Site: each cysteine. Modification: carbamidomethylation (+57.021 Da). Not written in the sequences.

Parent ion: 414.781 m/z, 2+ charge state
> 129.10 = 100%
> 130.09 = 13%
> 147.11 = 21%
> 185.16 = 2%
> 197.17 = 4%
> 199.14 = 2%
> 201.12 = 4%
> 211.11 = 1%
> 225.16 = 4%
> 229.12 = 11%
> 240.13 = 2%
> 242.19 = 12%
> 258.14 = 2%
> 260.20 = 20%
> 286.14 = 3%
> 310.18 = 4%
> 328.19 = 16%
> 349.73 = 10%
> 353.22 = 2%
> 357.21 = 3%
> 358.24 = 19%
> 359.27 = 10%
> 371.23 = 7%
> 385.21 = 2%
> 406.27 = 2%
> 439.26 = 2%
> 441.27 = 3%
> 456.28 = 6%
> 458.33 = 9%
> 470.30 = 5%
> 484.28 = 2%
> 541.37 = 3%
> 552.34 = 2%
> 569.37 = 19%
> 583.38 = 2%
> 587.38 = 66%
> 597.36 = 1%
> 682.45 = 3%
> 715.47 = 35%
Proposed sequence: LKEVVLK
Certainty: very strong, 99%
Formula: C39H73N9O10; Calculated mass: 827.5480 Da; Explained intensity: 96%; Bonds covered: 6 of 6; Protein match: Apoptosis-inducing factor 3 (AIFM3, Q96NN9); Observed mass: 827.547 Da; Residues the ladder does not order: none
Ions assigned:
> 129.10 = 100% = y1-H2O+
> 130.09 = 13% = y1-NH3+
> 147.11 = 21% = y1+
> 185.16 = 2% = unknown
> 197.17 = 4% = unknown
> 199.14 = 2% = internal VV
> 201.12 = 4% = internal EV-CO
> 211.11 = 1% = internal EV-H2O
> 225.16 = 4% = b2-NH3+
> 229.12 = 11% = internal EV
> 240.13 = 2% = internal KE-H2O
> 242.19 = 12% = b2+
> 258.14 = 2% = internal KE
> 260.20 = 20% = y2+
> 286.14 = 3% = unknown
> 310.18 = 4% = internal EVV-H2O
> 328.19 = 16% = internal EVV
> 349.73 = 10% = y6-NH3++
> 353.22 = 2% = b3-H2O+
> 357.21 = 3% = internal KEV
> 358.24 = 19% = y6++
> 359.27 = 10% = y3+
> 371.23 = 7% = b3+
> 385.21 = 2% = unknown
> 406.27 = 2% = parent-NH3++
> 439.26 = 2% = unknown
> 441.27 = 3% = internal EVVL
> 456.28 = 6% = internal KEVV
> 458.33 = 9% = y4+
> 470.30 = 5% = b4+
> 484.28 = 2% = unknown
> 541.37 = 3% = a5+
> 552.34 = 2% = b5-NH3+
> 569.37 = 19% = b5+
> 583.38 = 2% = unknown
> 587.38 = 66% = y5+
> 597.36 = 1% = unknown
> 682.45 = 3% = b6+
> 715.47 = 35% = y6+

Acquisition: In terms of species, the sample is from Homo sapiens. Protein digestion was performed with trypsin. Fragmentation | HCD.